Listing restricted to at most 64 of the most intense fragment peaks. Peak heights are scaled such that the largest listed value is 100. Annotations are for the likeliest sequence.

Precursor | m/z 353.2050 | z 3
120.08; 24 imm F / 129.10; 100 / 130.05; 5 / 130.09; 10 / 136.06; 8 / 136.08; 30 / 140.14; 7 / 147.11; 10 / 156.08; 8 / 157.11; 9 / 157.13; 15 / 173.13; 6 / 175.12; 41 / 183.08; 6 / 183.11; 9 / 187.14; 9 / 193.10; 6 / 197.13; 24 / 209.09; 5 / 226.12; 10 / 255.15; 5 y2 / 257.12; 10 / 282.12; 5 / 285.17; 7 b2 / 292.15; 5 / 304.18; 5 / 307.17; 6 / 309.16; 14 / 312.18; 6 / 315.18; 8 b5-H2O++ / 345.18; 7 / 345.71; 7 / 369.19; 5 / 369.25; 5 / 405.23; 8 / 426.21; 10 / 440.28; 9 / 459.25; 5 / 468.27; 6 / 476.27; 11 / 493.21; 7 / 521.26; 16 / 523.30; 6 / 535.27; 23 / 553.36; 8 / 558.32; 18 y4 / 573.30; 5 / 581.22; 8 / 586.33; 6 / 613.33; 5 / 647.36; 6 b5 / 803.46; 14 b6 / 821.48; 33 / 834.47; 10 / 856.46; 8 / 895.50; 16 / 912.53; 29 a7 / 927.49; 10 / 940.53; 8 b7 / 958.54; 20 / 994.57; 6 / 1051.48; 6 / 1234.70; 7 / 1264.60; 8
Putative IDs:
  RQSKFRHV, 90%
Mods: none | Theoretical neutral mass: 1056.5941 Da | Precursor mass error: -0.9 ppm | Explained intensity: 15% | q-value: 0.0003

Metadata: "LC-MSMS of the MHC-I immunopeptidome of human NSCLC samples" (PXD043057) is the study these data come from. Taxonomy: Homo sapiens. The sample: material: lung tumor tissue; clinical group: non-small cell lung carcinoma; extract: MHC class I immunoprecipitation (W6/32), eluted peptides. No protease digestion was performed before the peptides were measured. Spectra were acquired on orbitrap.